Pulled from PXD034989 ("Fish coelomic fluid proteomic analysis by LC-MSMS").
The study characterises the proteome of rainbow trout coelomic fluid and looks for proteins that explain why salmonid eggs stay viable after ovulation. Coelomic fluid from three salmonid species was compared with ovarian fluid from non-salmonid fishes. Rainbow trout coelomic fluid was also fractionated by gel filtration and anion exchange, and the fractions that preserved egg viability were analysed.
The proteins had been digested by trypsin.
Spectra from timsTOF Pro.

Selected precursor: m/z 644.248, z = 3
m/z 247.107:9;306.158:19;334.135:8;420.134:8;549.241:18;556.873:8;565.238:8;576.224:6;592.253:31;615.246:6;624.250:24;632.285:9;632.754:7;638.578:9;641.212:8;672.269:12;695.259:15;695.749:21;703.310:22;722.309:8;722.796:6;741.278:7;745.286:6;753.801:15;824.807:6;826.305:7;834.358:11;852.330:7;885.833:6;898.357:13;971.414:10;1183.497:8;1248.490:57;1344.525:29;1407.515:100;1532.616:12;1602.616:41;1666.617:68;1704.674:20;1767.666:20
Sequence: YTC[Carbamidomethyl]VC[Carbamidomethyl]PDHMAM[Oxidation]GADMR
Est. probability: 0.70
Next best: YTC[Carbamidomethyl]VC[Carbamidomethyl]PDHM[Oxidation]AMGADMR [0.30]
Localization is not certain.
Protein match: Low-density lipoprotein receptor-like (ldlrb, A0A8D0DDB6) | Observed mass: 1929.722 Da
Fragment ions (best match):
| m/z | ion |
|---|---|
| 247.107 | b2-H2O |
| 306.158 | y2 |
| 420.134 | int(C[Carbamidomethyl]VC[Carbamidomethyl]) |
| 549.241 | y5 |
| 592.253 | y11-CH4SO^2 |
| 615.246 | y11-H2O^2 |
| 624.250 | y11^2 |
| 638.578 | parent-NH3^3 |
| 695.259 | y12-H2O^2 |
| 695.749 | y12-NH3^2 |
| 745.286 | y13-NH3^2 |
| 753.801 | y13^2 |
| 824.807 | y14-H2O^2 |
| 834.358 | y8-CH4SO |
| 898.357 | y8 |
| 971.414 | y9-CH4SO |
| 1183.497 | y11-CH4SO |
| 1407.515 | y12 |
| 1602.616 | y14-CH4SO |
| 1666.617 | y14 |
| 1767.666 | y15 |